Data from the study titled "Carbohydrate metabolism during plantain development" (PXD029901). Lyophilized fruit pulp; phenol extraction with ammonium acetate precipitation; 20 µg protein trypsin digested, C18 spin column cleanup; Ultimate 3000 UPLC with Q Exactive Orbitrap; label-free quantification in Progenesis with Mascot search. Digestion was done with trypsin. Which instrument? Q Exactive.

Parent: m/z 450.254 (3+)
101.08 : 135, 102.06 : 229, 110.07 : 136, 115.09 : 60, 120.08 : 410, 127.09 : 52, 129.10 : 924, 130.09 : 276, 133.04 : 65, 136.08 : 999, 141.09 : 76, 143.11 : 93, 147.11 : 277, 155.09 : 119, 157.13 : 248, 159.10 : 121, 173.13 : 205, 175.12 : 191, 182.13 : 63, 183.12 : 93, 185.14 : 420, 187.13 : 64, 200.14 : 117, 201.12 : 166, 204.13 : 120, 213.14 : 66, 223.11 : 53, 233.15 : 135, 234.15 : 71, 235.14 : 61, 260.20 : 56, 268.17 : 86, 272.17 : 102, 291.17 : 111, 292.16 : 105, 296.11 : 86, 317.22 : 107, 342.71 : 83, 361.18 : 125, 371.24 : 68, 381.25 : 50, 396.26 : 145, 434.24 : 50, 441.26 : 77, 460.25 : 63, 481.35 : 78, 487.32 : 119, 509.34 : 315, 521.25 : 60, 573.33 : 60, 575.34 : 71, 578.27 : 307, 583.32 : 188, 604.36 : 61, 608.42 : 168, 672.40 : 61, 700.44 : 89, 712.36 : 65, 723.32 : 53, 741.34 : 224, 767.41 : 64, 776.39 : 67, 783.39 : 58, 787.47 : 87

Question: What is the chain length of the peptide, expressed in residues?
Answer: The peptide is 13 residues long.

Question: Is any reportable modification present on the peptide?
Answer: No, none to report.

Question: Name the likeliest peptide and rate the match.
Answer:
#1 KGPLIVYGTEGSK [99%]

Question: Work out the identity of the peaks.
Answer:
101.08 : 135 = unknown, 102.06 : 229 = imm E, 110.07 : 136 = unknown, 115.09 : 60 = unknown, 120.08 : 410 = unknown, 127.09 : 52 = unknown, 129.10 : 924 = y1-H2O, 130.09 : 276 = y1-NH3, 133.04 : 65 = unknown, 136.08 : 999 = imm Y, 141.09 : 76 = unknown, 143.11 : 93 = unknown, 147.11 : 277 = y1, 155.09 : 119 = unknown, 157.13 : 248 = unknown, 159.10 : 121 = unknown, 173.13 : 205 = unknown, 175.12 : 191 = unknown, 182.13 : 63 = unknown, 183.12 : 93 = unknown, 185.14 : 420 = unknown, 187.13 : 64 = unknown, 200.14 : 117 = unknown, 201.12 : 166 = unknown, 204.13 : 120 = unknown, 213.14 : 66 = unknown, 223.11 : 53 = unknown, 233.15 : 135 = unknown, 234.15 : 71 = y2, 235.14 : 61 = unknown, 260.20 : 56 = unknown, 268.17 : 86 = internal-GPL, 272.17 : 102 = unknown, 291.17 : 111 = y3, 292.16 : 105 = unknown, 296.11 : 86 = unknown, 317.22 : 107 = unknown, 342.71 : 83 = unknown, 361.18 : 125 = unknown, 371.24 : 68 = unknown, 381.25 : 50 = internal-GPLI, 396.26 : 145 = b4, 434.24 : 50 = unknown, 441.26 : 77 = unknown, 460.25 : 63 = unknown, 481.35 : 78 = a5, 487.32 : 119 = unknown, 509.34 : 315 = b5, 521.25 : 60 = y5, 573.33 : 60 = unknown, 575.34 : 71 = unknown, 578.27 : 307 = y6, 583.32 : 188 = unknown, 604.36 : 61 = unknown, 608.42 : 168 = b6, 672.40 : 61 = unknown, 700.44 : 89 = unknown, 712.36 : 65 = unknown, 723.32 : 53 = y7-H2O, 741.34 : 224 = y7, 767.41 : 64 = unknown, 776.39 : 67 = unknown, 783.39 : 58 = unknown, 787.47 : 87 = unknown

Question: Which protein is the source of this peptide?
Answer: (wild Malaysian banana) hypothetical protein (GSMUA_53360.1, A0A8D7ASK8, Musa acuminata), residues 216 to 228; the same sequence is also encoded elsewhere (other genes: 6).

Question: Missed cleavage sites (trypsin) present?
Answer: Cleavage was missed after K1, for a total of 1.